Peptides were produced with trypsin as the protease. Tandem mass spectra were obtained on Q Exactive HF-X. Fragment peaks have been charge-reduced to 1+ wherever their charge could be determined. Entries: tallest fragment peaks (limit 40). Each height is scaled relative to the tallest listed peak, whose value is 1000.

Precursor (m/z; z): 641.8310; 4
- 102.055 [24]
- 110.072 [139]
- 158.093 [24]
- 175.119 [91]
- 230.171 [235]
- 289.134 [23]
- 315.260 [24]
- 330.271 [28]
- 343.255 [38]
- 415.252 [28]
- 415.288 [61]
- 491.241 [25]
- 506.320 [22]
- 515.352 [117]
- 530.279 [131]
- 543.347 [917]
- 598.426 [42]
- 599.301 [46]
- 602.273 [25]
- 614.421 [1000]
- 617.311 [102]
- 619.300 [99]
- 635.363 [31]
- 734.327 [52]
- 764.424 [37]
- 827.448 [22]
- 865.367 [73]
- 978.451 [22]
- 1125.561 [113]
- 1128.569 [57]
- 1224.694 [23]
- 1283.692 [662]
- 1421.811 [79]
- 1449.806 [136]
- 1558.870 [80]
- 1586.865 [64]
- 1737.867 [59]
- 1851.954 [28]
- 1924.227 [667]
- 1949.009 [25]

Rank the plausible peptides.
(+229.16)-GQDSPLLQRPQHLMDQGQMR (99%)

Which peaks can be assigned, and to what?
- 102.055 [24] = unknown
- 110.072 [139] = imm H
- 158.093 [24] = y1-NH3
- 175.119 [91] = y1
- 230.171 [235] = tag ion
- 289.134 [23] = y2-NH3
- 315.260 [24] = unknown
- 330.271 [28] = unknown
- 343.255 [38] = unknown
- 415.252 [28] = b2
- 415.288 [61] = unknown
- 491.241 [25] = y4
- 506.320 [22] = unknown
- 515.352 [117] = unknown
- 530.279 [131] = b3
- 543.347 [917] = unknown
- 598.426 [42] = unknown
- 599.301 [46] = b4-H2O
- 602.273 [25] = y5-NH3
- 614.421 [1000] = unknown
- 617.311 [102] = b4
- 619.300 [99] = y5
- 635.363 [31] = unknown
- 734.327 [52] = y6
- 764.424 [37] = unknown
- 827.448 [22] = b6
- 865.367 [73] = y7
- 978.451 [22] = y8
- 1125.561 [113] = unknown
- 1128.569 [57] = unknown
- 1224.694 [23] = b9
- 1283.692 [662] = unknown
- 1421.811 [79] = a11
- 1449.806 [136] = b11
- 1558.870 [80] = a12
- 1586.865 [64] = b12
- 1737.867 [59] = y14
- 1851.954 [28] = unknown
- 1924.227 [667] = unknown
- 1949.009 [25] = unknown

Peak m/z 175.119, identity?
The signal at m/z 175.119 corresponds to y1, namely the last residue (R), charge 1+.

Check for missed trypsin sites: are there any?
No site was missed.

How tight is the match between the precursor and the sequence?
The m/z should be 641.8310 in theory, so the error is -0.1 ppm.

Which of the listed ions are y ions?
y1, y4, y5, y6, y7, y8 and y14.